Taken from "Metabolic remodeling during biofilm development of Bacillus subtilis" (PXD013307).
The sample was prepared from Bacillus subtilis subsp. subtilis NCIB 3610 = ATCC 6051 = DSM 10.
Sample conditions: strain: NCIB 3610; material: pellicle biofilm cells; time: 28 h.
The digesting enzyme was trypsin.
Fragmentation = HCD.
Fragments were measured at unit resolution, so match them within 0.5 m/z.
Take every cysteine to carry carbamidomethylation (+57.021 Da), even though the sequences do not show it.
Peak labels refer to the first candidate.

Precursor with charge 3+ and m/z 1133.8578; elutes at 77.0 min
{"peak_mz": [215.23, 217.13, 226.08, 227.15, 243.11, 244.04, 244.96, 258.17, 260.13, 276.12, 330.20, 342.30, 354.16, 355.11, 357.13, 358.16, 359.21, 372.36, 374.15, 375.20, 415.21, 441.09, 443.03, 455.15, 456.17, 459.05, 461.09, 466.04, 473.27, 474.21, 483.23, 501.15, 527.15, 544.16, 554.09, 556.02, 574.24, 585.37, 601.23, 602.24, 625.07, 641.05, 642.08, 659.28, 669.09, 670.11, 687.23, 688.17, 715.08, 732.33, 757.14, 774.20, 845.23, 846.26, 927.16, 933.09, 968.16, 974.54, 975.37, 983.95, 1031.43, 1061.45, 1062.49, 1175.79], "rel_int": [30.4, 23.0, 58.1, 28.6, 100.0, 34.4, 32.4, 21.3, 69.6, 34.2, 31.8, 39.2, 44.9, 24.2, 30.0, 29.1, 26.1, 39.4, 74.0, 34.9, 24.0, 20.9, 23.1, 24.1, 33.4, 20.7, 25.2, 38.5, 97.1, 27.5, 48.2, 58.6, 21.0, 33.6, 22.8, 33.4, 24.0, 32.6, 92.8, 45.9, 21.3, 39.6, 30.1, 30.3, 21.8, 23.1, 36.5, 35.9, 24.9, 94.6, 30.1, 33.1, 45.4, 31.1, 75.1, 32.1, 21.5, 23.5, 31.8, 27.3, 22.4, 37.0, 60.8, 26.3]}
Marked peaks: 260.13 y2; 374.15 y3; 473.27 y4; 544.16 y5; 601.23 y6; 732.33 y7; 974.54 y9; 1061.45 y10; 501.15 b4; 687.23 b5; 774.20 b6; 845.23 b7; 357.13 y3-NH3; 455.15 y4-H2O; 527.15 y5-NH3; 670.11 b5-NH3; 474.21 y4 isotope; 602.24 y6 isotope; 846.26 b7 isotope
Best match: ENQEWSASDFTDEDLTLDELSEIMGAVNKL
Confidence in the match: 90%
Mods: none
Elemental formula: C145H223N35O57S
Theoretical neutral mass: 3398.5348 Da
Mass error: +4.9 ppm
Intensity explained: 37%
Organism: Bacillus subtilis
Observed mass: 3398.552 Da